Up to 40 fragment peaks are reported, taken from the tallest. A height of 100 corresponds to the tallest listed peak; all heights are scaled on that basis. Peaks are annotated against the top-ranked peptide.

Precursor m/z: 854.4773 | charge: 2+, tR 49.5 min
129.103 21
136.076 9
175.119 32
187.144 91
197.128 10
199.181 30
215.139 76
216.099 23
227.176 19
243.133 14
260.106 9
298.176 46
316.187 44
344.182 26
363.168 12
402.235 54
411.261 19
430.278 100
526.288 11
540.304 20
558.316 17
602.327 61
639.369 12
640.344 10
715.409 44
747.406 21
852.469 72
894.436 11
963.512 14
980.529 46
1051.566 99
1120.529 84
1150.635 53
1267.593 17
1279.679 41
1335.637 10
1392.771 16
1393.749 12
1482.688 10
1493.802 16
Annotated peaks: 175.119 y1; 430.278 y4; 602.327 y6; 715.409 y7; 852.469 y8; 980.529 y9; 1051.566 y10; 526.288 y10^2; 1150.635 y11; 1279.679 y12; 640.344 y12^2; 1392.771 y13; 1493.802 y14; 747.406 y14^2; 215.139 b2; 316.187 b3; 558.316 b5; 197.128 b2-H2O; 298.176 b3-H2O; 411.261 b4-H2O; 540.304 b5-H2O; 639.369 b6-H2O; 187.144 a2; 243.133 internal LE; 344.182 internal TLE
Peptide call: TLTLEVAQHLGDGVVR [0.99]
Modifications: none
Chemical formula: C74H126N22O24
Calculated mass: 1706.9315 Da
Precursor mass error: +5.0 ppm
Explained intensity: 75%
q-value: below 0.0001
Taxon: Streptomyces peucetius
Order taken from the database: T1-L2, G11-D12, G13-V15

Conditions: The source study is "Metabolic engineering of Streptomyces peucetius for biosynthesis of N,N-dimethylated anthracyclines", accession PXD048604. Sample origin: Streptomyces peucetius subsp. caesius. Digest: trypsin. Instrument: Q Exactive HF; fragmentation: HCD.